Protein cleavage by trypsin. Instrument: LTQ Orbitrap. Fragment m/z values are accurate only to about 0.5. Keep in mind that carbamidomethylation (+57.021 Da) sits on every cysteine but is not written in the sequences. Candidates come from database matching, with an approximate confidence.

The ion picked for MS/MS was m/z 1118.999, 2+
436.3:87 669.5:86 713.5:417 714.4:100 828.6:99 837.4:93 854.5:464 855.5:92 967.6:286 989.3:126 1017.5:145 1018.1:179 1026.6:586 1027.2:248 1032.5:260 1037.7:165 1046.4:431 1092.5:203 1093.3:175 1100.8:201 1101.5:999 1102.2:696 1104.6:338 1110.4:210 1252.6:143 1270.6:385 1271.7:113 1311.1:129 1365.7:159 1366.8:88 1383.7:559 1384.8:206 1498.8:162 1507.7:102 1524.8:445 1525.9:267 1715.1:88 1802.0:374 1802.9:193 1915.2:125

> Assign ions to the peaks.
- b4, 436.3
- y6, 713.5
- y6 isotope, 714.4
- y7, 828.6
- b8-NH3, 837.4
- b8, 854.5
- b8 isotope, 855.5
- b9, 967.6
- y18-H2O++, 1017.5
- y18++, 1026.6
- y9, 1032.5
- b19++, 1046.4
- b10, 1104.6
- parent-H2O++, 1110.4
- y11-H2O, 1252.6
- y11, 1270.6
- y11 isotope, 1271.7
- y12-H2O, 1365.7
- y12-H2O isotope, 1366.8
- y12, 1383.7
- y12 isotope, 1384.8
- y13, 1498.8
- b14-NH3, 1507.7
- b14, 1524.8
- b14 isotope, 1525.9
- y16, 1802.0
- y16 isotope, 1802.9

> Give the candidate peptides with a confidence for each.
NAHISSEDIHTGFDSSFMNK
Chance of being right: 99%

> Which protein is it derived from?
Hsp90 co-chaperone Cdc37 (CDC37, P06101), residues 168 to 187.

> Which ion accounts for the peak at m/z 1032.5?
The ion y9 gives the peak at m/z 1032.5; it corresponds to the last 9 residues (GFDSSFMNK), charge 1+.